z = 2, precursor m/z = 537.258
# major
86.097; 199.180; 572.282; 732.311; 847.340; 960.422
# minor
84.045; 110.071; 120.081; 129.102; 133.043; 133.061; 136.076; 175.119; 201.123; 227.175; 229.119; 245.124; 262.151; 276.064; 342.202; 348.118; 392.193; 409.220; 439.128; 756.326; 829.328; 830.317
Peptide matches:
#1 LLDC[+57.0215]YFSR: 99%
PTMs: carbamidomethylation on C4; Molecular formula: C48H72N12O14S; Monoisotopic mass: 1072.5012 Da; Intensity explained: 96%
What each peak is: 86.097 imm L/I; 120.081 imm F; 133.043 imm C(cam); 136.076 imm Y; 175.119 y1; 199.180 a2; 201.123 internal LD-CO; 227.175 b2; 229.119 internal LD; 245.124 y2-NH3; 262.151 y2; 276.064 internal DC[+57.0215]; 342.202 b3; 392.193 y3-NH3; 409.220 y3; 439.128 internal DC[+57.0215]Y; 572.282 y4; 732.311 y5; 829.328 y6-H2O; 830.317 y6-NH3; 847.340 y6; 960.422 y7

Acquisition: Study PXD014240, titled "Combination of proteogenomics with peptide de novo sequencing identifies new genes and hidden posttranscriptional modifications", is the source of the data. The sample is from Sordaria macrospora. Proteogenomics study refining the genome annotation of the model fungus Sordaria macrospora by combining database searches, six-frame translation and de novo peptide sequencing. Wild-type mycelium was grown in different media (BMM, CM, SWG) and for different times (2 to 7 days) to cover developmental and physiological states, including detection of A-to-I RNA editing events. The peptides come from proteins digested with trypsin.